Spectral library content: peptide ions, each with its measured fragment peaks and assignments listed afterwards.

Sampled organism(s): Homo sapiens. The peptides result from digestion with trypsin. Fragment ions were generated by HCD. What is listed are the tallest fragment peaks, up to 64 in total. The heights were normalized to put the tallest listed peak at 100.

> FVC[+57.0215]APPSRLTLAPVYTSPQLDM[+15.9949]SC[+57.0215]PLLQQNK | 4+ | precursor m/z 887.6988
MZ 840.494 INT 100 = y7
MZ 120.081 INT 83 = Imm-F
MZ 219.149 INT 73 = a2
MZ 1313.704 INT 65 = b12
MZ 226.118 INT 62 = int(PQ)
MZ 407.174 INT 50 = b3
MZ 630.357 INT 49 = y5
MZ 133.043 INT 48 = Imm-C(cam)
MZ 836.499 INT 43
MZ 517.273 INT 42 = y4
MZ 247.144 INT 37 = b2
MZ 136.076 INT 36 = Imm-Y
MZ 500.247 INT 34 = y4-NH3
MZ 454.229 INT 33 = int(PQLD)
MZ 197.128 INT 29 = int(PV)
MZ 261.155 INT 28 = y2
MZ 372.187 INT 27 = y3-NH3
MZ 1067.567 INT 26
MZ 169.133 INT 26 = int(PV-CO)
MZ 389.214 INT 25 = y3
MZ 129.102 INT 24 = y1-H2O
MZ 183.149 INT 24 = int(PL-CO)
MZ 387.202 INT 24
MZ 499.262 INT 24 = y4-H2O
MZ 1087.557 INT 24 = y9
MZ 301.150 INT 23
MZ 360.191 INT 21 = int(PVY)
MZ 1000.525 INT 21 = y8
MZ 371.203 INT 20 = y3-H2O
MZ 316.165 INT 20
MZ 443.229 INT 19
MZ 478.211 INT 18 = b4
MZ 339.203 INT 18 = int(PQL)
MZ 420.750 INT 18 = y7^2
MZ 204.080 INT 17 = int(C[+57.0215]A-CO)
MZ 211.144 INT 17 = int(PL)
MZ 232.075 INT 17 = int(C[+57.0215]A)
MZ 1349.617 INT 17 = y11
MZ 1286.710 INT 17 = a12 13C
MZ 844.412 INT 16 = y14^2
MZ 209.540 INT 15
MZ 1285.706 INT 15 = a12
MZ 1242.668 INT 15 = b11
MZ 115.087 INT 15
MZ 1285.618 INT 14 = y11-CH4SO
MZ 823.466 INT 14 = y7-NH3
MZ 263.069 INT 13 = int(DM[+15.9949])
MZ 147.113 INT 13 = y1
MZ 1032.620 INT 12
MZ 169.097 INT 11 = int(AP)
MZ 171.076 INT 11
MZ 1509.819 INT 10 = b14
MZ 1278.720 INT 10
MZ 306.367 INT 10
MZ 530.261 INT 10
MZ 1235.594 INT 9
MZ 198.124 INT 9 = int(PQ-CO)
MZ 240.098 INT 9
MZ 765.462 INT 9
MZ 242.149 INT 9 = int(QL)
MZ 1463.706 INT 9
MZ 640.365 INT 9
MZ 452.286 INT 9 = int(PLLQ)
MZ 622.338 INT 8
Est. probability: 99%